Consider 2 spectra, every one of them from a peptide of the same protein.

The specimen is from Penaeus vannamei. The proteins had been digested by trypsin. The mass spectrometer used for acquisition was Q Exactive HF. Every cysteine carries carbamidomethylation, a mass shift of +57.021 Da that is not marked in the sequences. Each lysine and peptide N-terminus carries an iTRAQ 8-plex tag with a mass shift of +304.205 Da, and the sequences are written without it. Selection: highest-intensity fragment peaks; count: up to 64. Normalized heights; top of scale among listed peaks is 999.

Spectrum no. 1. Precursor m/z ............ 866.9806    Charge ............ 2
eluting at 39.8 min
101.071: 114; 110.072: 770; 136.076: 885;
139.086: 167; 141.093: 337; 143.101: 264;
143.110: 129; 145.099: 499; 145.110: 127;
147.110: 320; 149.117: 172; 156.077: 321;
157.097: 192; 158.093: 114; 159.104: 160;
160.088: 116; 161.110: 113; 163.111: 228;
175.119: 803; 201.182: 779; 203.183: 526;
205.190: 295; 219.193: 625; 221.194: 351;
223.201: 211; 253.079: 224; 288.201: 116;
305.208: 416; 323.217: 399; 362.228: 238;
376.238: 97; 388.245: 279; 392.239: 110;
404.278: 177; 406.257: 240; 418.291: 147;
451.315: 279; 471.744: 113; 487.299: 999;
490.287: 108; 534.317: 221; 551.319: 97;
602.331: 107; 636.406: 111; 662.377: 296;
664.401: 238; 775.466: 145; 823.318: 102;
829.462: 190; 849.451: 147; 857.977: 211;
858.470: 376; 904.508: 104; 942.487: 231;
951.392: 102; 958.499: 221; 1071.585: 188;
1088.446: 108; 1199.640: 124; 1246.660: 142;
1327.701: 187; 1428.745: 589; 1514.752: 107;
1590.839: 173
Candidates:
* TQQIENLDAQLR	99%
Annotated peaks: [(101.071, "immonium Q"), (158.093, "y1-NH3"), (175.119, "y1"), (288.201, "y2"), (406.257, "b1"), (487.299, "y4"), (534.317, "b2"), (602.331, "y5"), (662.377, "b3"), (775.466, "b4"), (829.462, "y7"), (857.977, "precursor-H2O 2+"), (858.470, "precursor-NH3 2+"), (904.508, "b5"), (958.499, "y8"), (1071.585, "y9"), (1199.640, "y10"), (1246.660, "b8"), (1327.701, "y11"), (1428.745, "b10-NH3")]

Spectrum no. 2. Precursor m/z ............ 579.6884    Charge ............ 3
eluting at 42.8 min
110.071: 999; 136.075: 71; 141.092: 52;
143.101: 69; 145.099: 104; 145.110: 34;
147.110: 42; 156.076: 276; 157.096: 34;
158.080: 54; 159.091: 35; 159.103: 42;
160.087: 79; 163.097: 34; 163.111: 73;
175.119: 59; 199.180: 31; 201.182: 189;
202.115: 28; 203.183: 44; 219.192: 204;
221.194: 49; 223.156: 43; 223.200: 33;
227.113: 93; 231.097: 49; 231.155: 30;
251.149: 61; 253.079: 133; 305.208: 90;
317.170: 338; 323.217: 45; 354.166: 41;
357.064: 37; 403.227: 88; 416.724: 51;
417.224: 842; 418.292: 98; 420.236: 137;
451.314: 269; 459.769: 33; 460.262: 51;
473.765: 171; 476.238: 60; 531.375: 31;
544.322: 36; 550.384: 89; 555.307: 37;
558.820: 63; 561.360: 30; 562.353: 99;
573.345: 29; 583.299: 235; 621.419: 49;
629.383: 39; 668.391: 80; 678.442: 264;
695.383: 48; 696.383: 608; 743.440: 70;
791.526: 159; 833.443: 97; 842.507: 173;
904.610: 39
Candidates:
* DYIHLIGAVK	99%
Annotated peaks: [(110.071, "immonium H"), (136.075, "immonium Y"), (223.156, "internal IH-CO"), (251.149, "internal IH"), (417.224, "b4 2+"), (420.236, "b1"), (451.314, "y1"), (473.765, "b5 2+"), (550.384, "y2"), (555.307, "a2"), (558.820, "b7 2+"), (583.299, "b2"), (621.419, "y3"), (668.391, "a3"), (678.442, "y4"), (696.383, "b3"), (791.526, "y5"), (833.443, "b4"), (904.610, "y6")]

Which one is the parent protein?
Sorting nexin-2 (C7M84_008684, A0A3R7PPB6).

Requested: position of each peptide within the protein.
TQQIENLDAQLR (558-569), DYIHLIGAVK (643-652).

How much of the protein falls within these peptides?
The sequence coverage is 22 of 767 residues, equal to 3%.